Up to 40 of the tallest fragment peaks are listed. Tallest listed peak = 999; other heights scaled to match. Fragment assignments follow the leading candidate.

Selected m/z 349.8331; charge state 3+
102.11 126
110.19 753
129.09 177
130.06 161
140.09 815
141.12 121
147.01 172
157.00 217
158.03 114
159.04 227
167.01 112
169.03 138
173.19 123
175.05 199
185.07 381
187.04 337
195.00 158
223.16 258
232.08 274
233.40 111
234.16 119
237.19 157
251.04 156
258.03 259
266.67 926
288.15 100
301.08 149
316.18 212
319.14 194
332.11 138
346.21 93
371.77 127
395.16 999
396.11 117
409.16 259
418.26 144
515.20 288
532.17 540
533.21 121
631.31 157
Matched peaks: y1 +R = 175.05; y2 +G = 232.08; y3 +Y = 395.16; y4 +H = 532.17; y4++ = 266.67; y5 +V = 631.31; y5++ = 316.18; b3 +ETG = 288.15; y4-NH3 = 515.20; y7++ or b7++ = 409.16; immonium H = 110.19; y3 iso1 = 396.11; y4 iso1 = 533.21
Top hit: ETGEVHYGR (99%)
Molecular formula: C44H66N14O16
Monoisotopic mass: 1046.4781 Da
Mass error: -0.6 ppm
Intensity explained: 48%
Cleavages seen: 6 of 8
Order taken from the database: E1-G3

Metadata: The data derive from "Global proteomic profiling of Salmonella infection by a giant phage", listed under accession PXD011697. The sample comes from Salmonella phage SPN3US. Sample conditions: material: cells; medium: M9CA medium with glucose. Protease: trypsin. The peptides were measured on Orbitrap Fusion Lumos. Fragment m/z values are accurate only to about 0.5.